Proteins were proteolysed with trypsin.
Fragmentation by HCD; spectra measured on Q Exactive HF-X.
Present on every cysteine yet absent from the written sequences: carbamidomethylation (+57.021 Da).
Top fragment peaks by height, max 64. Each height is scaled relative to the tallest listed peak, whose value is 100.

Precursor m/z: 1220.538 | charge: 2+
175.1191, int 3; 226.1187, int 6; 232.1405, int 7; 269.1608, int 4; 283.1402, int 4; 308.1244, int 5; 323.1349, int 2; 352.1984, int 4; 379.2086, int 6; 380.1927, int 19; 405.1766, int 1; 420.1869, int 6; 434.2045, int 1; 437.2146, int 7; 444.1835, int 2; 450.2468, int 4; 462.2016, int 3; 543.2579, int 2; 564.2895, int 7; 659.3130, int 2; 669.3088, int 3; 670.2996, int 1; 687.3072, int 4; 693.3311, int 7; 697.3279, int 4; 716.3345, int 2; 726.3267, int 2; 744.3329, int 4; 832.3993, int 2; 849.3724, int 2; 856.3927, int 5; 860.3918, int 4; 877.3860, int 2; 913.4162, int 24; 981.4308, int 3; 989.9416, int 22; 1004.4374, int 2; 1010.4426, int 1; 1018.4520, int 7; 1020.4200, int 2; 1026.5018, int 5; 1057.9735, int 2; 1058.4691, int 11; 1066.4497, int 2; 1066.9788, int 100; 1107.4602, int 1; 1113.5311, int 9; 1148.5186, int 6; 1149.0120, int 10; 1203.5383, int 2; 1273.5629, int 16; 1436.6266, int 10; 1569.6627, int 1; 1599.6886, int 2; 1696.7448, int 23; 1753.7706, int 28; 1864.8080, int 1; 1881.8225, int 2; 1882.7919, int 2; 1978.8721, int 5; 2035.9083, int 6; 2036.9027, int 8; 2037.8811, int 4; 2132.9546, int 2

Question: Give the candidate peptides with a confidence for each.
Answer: SGYPGPQGPYYCSIGYENAFGR
Confidence: very high, 99%

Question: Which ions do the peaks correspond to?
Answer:
m/z 175.1191: y1+
m/z 232.1405: y2+
m/z 379.2086: y3+
m/z 450.2468: y4+
m/z 564.2895: y5+
m/z 693.3311: y6+
m/z 856.3927: y7+
m/z 913.4162: y8+
m/z 1026.5018: y9+
m/z 1113.5311: y10+
m/z 1273.5629: y11+
m/z 1436.6266: y12+
m/z 1599.6886: y13+
m/z 1696.7448: y14+
m/z 1753.7706: y15+
m/z 877.3860: y15++
m/z 1881.8225: y16+
m/z 1978.8721: y17+
m/z 989.9416: y17++
m/z 2035.9083: y18+
m/z 1018.4520: y18++
m/z 2132.9546: y19+
m/z 1066.9788: y19++
m/z 1148.5186: y20++
m/z 308.1244: b3+
m/z 405.1766: b4+
m/z 462.2016: b5+
m/z 687.3072: b7+
m/z 744.3329: b8+
m/z 1864.8080: y16-NH3+
m/z 981.4308: y17-NH3++
m/z 1057.9735: y19-H2O++
m/z 1058.4691: y19-NH3++
m/z 444.1835: b5-H2O+
m/z 726.3267: b8-H2O+
m/z 434.2045: a5+
m/z 659.3130: a7+
m/z 716.3345: a8+
m/z 226.1187: int PQ
m/z 283.1402: int GPQ
m/z 380.1927: int PGPQ
m/z 437.2146: int PGPQG
m/z 543.2579: int PQGPY
m/z 1149.0120: y20++ 13C
m/z 2036.9027: y18+ 13C

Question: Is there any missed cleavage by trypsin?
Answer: Count: 0.